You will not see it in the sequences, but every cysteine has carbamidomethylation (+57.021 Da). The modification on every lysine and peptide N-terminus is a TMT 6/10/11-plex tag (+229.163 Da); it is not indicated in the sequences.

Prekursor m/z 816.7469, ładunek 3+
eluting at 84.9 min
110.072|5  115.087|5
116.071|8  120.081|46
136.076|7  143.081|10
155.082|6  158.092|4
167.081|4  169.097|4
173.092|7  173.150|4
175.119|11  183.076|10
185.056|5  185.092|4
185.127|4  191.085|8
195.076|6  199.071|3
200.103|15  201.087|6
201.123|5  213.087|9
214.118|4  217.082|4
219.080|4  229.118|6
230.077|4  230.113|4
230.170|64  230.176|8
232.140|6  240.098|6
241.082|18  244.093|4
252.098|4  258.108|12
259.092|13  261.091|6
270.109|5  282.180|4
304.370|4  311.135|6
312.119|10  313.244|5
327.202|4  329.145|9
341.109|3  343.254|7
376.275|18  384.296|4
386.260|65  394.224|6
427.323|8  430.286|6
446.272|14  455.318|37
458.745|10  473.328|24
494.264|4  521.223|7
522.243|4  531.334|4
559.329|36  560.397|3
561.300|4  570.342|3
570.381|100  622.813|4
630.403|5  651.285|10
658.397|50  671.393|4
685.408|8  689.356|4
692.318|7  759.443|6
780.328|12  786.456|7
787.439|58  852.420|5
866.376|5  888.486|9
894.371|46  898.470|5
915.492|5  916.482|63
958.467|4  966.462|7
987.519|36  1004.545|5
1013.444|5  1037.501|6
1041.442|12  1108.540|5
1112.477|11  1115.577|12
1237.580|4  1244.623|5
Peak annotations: {"y1": 116.071, "y2": 473.328, "y3": 570.381, "y4": 685.408, "y5": 786.456, "y6": 915.492, "b1": 343.254, "b2": 430.286, "b3": 559.329, "b4": 658.397, "b5": 787.439, "b6": 916.482, "b7": 987.519, "b8": 1115.577, "b9": 1244.623, "y2-H2O": 455.318, "b6-H2O": 898.470, "a3": 531.334, "a4": 630.403, "a5": 759.443, "a6": 888.486, "EAQ-H2O internal": 311.135, "EAQ internal": 329.145, "DPK internal": 570.342, "TDPK internal": 671.393, "intact tag": 230.170}
Best hit: LSEVEEAQEASMETDPKP
Certainty: 0.99
Calculated monoisotopic mass: 2447.2143 Da | Precursor error: +1.9 ppm | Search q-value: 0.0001 | Source protein: THO complex subunit 7 (THOC7, Q6I9Y2) | Neutral mass: 2447.219 Da

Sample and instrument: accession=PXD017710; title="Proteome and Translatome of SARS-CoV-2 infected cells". The sample derives from Homo sapiens. Sample details: run type: fraction series; material: cells; fraction: 1. Proteins were digested with trypsin. Instrument and fragmentation method: Q Exactive HF, HCD.